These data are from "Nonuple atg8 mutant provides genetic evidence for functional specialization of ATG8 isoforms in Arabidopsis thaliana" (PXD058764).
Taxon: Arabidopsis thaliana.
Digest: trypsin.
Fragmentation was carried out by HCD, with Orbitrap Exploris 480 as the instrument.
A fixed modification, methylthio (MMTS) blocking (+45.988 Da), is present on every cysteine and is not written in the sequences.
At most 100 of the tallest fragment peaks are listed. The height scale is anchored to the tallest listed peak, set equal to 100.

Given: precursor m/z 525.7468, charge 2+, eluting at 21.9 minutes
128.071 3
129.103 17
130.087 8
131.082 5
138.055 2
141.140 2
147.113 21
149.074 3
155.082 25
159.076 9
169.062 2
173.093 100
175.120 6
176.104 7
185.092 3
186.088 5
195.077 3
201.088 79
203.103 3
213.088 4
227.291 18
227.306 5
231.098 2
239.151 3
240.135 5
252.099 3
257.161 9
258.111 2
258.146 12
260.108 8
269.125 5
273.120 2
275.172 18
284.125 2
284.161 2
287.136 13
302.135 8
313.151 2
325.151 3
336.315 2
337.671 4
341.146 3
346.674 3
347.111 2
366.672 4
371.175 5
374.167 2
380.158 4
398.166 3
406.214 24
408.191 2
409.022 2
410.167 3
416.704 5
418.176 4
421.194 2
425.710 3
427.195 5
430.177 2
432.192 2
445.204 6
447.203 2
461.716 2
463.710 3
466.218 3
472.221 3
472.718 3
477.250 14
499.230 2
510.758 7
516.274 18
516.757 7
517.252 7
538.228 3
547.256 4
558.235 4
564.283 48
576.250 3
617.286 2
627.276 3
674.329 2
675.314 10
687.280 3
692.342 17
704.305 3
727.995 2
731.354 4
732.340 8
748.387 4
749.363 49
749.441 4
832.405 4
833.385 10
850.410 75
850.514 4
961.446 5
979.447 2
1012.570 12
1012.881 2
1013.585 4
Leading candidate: AETGQSAMQK (99%)
Mods: none; Formula: C41H71N13O17S; Matched intensity: 72%; Cleavages seen: 9 of 9; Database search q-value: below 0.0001; Neutral mass: 1049.479 Da
Labelled peaks:
mz,ion
173.093,a2+
201.088,b2+
850.410,y8+
749.363,y7+
564.283,y5+
406.214,y3+
147.113,y1+
275.172,y2+
692.342,y6+
129.103,y1-H2O+
477.250,y4+
287.136,internal TGQ
258.146,y2-NH3+
833.385,y8-NH3+
675.314,y6-NH3+
257.161,y2-H2O+
159.076,internal TG
302.135,b3+
732.340,y7-NH3+
130.087,y1-NH3+
260.108,internal MQ
416.704,y8-H2O++
131.082,internal TG-CO
961.446,y9-H2O+
186.088,internal GQ
269.125,internal TGQ-H2O
337.671,y6-H2O++
418.176,internal QSAM
213.088,internal ET-H2O
366.672,y7-NH3++
832.405,y8-H2O+
731.354,y7-H2O+
547.256,y5-NH3+
341.146,b4-H2O+
425.710,y8++
203.103,internal ET-CO
627.276,b7-H2O+
346.674,y6++
674.329,y6-H2O+
284.125,b3-H2O+
231.098,internal ET
273.120,internal GQS
374.167,internal TGQS
979.447,y9+